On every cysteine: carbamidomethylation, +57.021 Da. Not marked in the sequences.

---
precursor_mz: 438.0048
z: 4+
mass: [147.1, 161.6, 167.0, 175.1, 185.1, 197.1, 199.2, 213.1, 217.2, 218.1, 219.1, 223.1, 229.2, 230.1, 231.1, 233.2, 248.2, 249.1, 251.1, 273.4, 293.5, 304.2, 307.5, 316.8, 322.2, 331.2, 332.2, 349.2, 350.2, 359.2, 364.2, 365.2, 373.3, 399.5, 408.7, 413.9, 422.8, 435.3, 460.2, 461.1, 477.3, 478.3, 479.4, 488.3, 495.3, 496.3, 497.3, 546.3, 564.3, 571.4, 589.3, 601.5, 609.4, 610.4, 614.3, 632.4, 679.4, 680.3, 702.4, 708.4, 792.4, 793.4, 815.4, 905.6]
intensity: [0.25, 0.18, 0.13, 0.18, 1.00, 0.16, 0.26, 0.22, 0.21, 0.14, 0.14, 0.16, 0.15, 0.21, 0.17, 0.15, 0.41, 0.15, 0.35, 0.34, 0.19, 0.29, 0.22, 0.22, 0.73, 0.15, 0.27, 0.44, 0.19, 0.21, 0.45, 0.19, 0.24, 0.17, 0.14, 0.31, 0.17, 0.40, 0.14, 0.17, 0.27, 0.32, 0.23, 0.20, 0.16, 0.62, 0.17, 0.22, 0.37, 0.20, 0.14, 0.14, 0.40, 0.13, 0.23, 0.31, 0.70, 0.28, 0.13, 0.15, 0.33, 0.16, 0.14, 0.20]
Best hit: K[+8.0142]MNLHLVLIDELHR[+10.0083] (near certain, 99%)
Monoisotopic mass: 1747.9886 Da | Error: +0.8 ppm | Explained intensity: 47% | Backbone bonds with an ion: 9 of 13 | Precursor neutral mass: 1747.990 Da | Stretches of unproven order: K1-L4, L6-V7
Identified fragments:
185.1	y1
248.2	b4++
304.2	y2-H2O
316.8	b5++
322.2	y2
364.2	b3-H2O
373.3	b6++ or y9+++
413.9	b7-H2O++
422.8	b7++
435.3	y3
477.3	b4-H2O
478.3	b4-NH3
495.3	b4
546.3	y4-H2O
564.3	y4
614.3	b5-H2O
632.4	b5
679.4	y5
680.3	y5 iso1
792.4	y6
793.4	y6 iso1
905.6	y7

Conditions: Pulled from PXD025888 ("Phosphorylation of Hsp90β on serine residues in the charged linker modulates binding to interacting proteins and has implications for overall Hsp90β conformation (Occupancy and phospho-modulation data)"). The sample under study is from Homo sapiens. Analysis was carried out on Orbitrap Fusion. Low-resolution MS/MS; allow 0.5 m/z on fragment masses.